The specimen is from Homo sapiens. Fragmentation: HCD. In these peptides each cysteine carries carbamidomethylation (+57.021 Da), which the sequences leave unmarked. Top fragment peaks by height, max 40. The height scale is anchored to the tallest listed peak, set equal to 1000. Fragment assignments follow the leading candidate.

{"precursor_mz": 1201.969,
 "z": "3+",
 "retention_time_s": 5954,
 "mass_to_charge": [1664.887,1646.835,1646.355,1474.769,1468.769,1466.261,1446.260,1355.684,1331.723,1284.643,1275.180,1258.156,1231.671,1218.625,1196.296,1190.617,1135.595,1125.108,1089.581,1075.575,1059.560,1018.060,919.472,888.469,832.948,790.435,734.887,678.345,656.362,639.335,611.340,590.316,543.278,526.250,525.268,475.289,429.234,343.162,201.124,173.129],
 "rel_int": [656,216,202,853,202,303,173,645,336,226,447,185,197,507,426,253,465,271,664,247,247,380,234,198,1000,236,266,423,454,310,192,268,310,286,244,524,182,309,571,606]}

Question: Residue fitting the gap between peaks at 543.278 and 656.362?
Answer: The match is leucine or isoleucine (L/I): gap 113.084, residue mass 113.084.

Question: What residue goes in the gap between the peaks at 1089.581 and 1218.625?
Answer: Gap 129.044: glutamate (E), residue mass 129.043.

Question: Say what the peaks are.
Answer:
475.289 → y4
590.316 → y5
790.435 → y7
919.472 → y8
1089.581 → y10
1218.625 → y11
678.345 → y12(2+)
1468.769 → y13
734.887 → y13(2+)
1664.887 → y15
832.948 → y15(2+)
1018.060 → y18(2+)
1075.575 → y19(2+)
1231.671 → y22(2+)
1275.180 → y23(2+)
1331.723 → y24(2+)
1446.260 → y26(2+)
1474.769 → y27(2+)
201.124 → b2
429.234 → b4
543.278 → b5
656.362 → b6
1355.684 → b13
1125.108 → b21(2+)
1258.156 → b23(2+)
888.469 → y16-H2O(2+)
1466.261 → y27-NH3(2+)
525.268 → b5-H2O
526.250 → b5-NH3
639.335 → b6-NH3
1059.560 → b20-H2O(2+)
173.129 → a2
1196.296 → precursor-NH3(3+)
343.162 → int LDN

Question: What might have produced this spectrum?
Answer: SLLDNLGNDLSNVVDKLEPVLHEGLETVDNTLK
Reliability: 99%

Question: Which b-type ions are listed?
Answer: b2, b4, b5, b6, b13, b21 and b23.

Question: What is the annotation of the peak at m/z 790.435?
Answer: For m/z 790.435, the assignment is y7: the last 7 residues (TVDNTLK), charge 1+.

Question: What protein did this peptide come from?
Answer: BPI fold-containing family A member 2 (BPIFA2, Q96DR5), residues 20 to 52.

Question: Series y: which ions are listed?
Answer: y4, y5, y7, y8, y10, y11, y12, y13, y15, y18, y19, y22, y23, y24, y26 and y27.